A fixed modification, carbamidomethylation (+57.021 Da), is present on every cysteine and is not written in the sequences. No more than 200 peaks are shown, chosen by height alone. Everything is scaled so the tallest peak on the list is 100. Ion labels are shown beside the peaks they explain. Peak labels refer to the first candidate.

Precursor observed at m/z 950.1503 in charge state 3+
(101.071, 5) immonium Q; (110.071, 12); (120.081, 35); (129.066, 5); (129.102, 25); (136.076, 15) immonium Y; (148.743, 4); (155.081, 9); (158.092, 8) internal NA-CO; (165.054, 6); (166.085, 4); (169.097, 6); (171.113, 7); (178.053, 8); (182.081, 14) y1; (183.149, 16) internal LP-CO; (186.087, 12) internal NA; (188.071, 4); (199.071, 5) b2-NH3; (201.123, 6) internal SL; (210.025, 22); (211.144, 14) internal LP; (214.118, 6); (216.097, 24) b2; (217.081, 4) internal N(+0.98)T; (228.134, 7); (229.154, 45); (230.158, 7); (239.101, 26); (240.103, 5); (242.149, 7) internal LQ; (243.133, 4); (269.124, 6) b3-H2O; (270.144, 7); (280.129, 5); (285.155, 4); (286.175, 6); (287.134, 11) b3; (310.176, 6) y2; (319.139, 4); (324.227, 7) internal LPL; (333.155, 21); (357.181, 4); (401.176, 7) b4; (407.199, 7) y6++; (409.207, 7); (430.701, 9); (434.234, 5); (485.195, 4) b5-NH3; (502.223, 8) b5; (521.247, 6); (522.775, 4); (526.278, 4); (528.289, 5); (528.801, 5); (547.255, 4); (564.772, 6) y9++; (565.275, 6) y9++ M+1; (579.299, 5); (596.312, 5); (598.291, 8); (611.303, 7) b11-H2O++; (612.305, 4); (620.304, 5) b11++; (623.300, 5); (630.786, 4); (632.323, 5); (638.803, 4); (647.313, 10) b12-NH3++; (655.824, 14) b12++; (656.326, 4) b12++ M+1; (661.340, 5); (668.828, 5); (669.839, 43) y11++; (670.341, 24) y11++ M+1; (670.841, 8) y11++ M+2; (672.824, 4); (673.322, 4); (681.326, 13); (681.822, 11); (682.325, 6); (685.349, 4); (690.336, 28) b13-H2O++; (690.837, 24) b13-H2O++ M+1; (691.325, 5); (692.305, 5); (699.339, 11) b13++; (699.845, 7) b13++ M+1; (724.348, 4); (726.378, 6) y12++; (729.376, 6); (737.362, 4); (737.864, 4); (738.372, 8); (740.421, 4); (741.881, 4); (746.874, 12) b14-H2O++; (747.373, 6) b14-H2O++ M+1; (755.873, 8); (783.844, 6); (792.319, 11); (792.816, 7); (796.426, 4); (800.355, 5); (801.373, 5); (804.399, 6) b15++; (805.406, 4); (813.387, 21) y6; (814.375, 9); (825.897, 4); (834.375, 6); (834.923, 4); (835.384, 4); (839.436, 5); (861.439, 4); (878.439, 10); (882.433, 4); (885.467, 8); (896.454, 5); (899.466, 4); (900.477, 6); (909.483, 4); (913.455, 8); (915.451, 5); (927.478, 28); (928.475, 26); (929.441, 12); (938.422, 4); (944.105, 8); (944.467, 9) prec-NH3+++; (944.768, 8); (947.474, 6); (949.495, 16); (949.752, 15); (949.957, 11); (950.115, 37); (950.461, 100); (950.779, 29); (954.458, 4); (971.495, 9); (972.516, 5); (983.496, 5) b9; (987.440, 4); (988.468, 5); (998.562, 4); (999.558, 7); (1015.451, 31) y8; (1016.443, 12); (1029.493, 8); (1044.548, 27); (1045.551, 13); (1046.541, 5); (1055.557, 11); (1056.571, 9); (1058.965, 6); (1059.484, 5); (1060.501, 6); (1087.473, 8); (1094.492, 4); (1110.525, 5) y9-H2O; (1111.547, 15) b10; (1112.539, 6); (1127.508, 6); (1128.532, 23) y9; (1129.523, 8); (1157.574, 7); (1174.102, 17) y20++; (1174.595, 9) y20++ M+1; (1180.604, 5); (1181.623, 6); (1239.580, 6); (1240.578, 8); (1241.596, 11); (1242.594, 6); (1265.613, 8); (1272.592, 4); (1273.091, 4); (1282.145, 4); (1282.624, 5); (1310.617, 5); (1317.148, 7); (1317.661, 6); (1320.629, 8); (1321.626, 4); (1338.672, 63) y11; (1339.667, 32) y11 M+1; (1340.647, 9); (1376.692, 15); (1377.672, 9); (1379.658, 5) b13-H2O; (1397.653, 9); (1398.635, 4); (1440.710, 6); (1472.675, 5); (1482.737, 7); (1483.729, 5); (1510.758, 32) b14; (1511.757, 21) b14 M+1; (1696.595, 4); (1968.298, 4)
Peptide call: TNANTPDRLQQASLPLLSN(+0.98)TNCKKY
Match confidence: good
Not ruled out: TNANTPDRLQQASLPLLSNTN(+0.98)CKKY (speculative)
Mods: deamidation on N19; Monoisotopic mass: 2847.4185 Da; Error: +3.7 ppm; Matched intensity: 35%; Backbone bonds with an ion: 16 of 24; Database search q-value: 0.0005; Stretches of unproven order: T1-N2, P6-L9, S18-N19, T20-K23

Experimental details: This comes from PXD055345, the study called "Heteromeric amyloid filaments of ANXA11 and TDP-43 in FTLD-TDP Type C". Sample from Homo sapiens. Conditions of this sample: material: prefrontal cortex, sarkosyl-insoluble filament extract; clinical group: FTLD-TDP type C; extract: sarkosyl-insoluble, chymotrypsin digest; fraction: 1. Protein cleavage by chymotrypsin. Instrument used: Q Exactive Plus. Fragmentation used: HCD.